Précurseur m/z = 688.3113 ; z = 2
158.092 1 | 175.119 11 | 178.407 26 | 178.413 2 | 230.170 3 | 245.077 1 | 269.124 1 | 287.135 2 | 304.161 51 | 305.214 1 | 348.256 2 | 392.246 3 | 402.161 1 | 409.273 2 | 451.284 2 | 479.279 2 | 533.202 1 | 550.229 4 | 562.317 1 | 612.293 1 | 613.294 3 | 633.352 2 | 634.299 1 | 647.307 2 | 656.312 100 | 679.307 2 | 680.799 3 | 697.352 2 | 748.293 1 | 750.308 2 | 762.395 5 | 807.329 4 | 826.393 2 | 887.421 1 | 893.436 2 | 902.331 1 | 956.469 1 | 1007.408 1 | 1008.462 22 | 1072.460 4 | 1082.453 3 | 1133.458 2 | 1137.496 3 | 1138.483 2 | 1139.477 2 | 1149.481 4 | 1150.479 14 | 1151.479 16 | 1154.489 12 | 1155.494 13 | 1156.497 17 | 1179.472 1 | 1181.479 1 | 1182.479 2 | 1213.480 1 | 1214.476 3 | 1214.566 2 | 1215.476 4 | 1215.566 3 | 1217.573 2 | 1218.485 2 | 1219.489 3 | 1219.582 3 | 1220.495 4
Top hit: (tmtpro)-SSM(ox)AEMDER
ID confidence: very strong, 99%
Mods: a TMTpro tag on the N-terminus and oxidation on M3
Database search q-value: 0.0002
Source protein: E3 ubiquitin-protein ligase LRSAM1 (LRSAM1, Q6UWE0)
Protein positions: 419-427
Species: Homo sapiens
Termini: one end was not made by the enzyme
Peaks accounted for: y(1)-NH3 at 158.092, y(1) at 175.119, y(2)-NH3 at 287.135, y(2) at 304.161, intact tag at 305.214, b(1) at 392.246, y(3)-NH3 at 402.161, a(2) at 451.284, b(2) at 479.279, y(4)-NH3 at 533.202, y(4) at 550.229, b(3)-CH4SO at 562.317, b(4)-CH4SO at 633.352, p-CH4SO^2+ at 656.312, p-H2O^2+ at 679.307, b(4) at 697.352, y(6) at 750.308, b(5)-CH4SO at 762.395, b(5) at 826.393, b(6)-CH4SO at 893.436, b(7)-CH4SO at 1008.462, b(7) at 1072.460

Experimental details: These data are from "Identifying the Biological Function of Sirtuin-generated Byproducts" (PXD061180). The biological material was derived from Homo sapiens. Digestion was done with trypsin. MS2 spectra: HCD, acquired on Orbitrap Fusion Lumos.